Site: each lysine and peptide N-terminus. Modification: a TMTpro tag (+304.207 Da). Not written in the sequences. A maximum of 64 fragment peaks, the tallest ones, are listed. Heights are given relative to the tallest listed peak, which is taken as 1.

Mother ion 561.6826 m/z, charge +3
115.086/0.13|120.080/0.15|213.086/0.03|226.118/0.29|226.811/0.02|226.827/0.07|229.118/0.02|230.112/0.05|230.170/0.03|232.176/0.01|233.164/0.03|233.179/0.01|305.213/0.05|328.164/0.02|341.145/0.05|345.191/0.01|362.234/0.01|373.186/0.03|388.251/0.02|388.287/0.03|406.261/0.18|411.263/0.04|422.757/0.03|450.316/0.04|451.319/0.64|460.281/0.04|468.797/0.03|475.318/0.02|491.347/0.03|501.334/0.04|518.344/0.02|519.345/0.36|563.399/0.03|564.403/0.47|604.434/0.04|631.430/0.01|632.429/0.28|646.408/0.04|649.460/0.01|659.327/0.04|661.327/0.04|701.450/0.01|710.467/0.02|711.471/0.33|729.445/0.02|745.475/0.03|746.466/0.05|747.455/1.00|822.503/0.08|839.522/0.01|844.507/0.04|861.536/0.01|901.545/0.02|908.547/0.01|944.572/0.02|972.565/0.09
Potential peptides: {"TLIDPQFLK": "99%"}
Mods: only the fixed ones; Elemental formula: C67[13C]14H133N13[15N]4O20; Monoisotopic mass: 1682.0264 Da; Share of listed intensity explained: 82%; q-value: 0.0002; Protein match: PotD protein (potD, Q6MN45); Protein positions: 105-113
Annotation:
imm. F 120.08
int. DP 213.09
int. PQ 226.12
int. ID 229.12
intact tag 305.21
int. DPQ 341.15
int. PQF 373.19
b1 406.26
y1 451.32
y5-17(2+) 460.28
y5(2+) 468.80
a2 491.35
b2-18 501.33
b2 519.35
y2 564.40
a3 604.43
b3 632.43
y3 711.47
b4-18 729.45
b4 747.46
y4-17 822.50
y4 839.52
b5 844.51
a6 944.57
b6 972.57

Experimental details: This sample is of Bdellovibrio bacteriovorus HD100 origin. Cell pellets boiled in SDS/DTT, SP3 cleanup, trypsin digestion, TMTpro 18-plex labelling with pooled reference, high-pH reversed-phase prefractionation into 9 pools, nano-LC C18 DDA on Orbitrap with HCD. Experimental condition: strain: HD100 and K-12 MG1655; material: cell pellet; genotype: wild type; medium: Ca/HEPES buffer. The protease here was trypsin. The spectra were recorded on Orbitrap Fusion Lumos.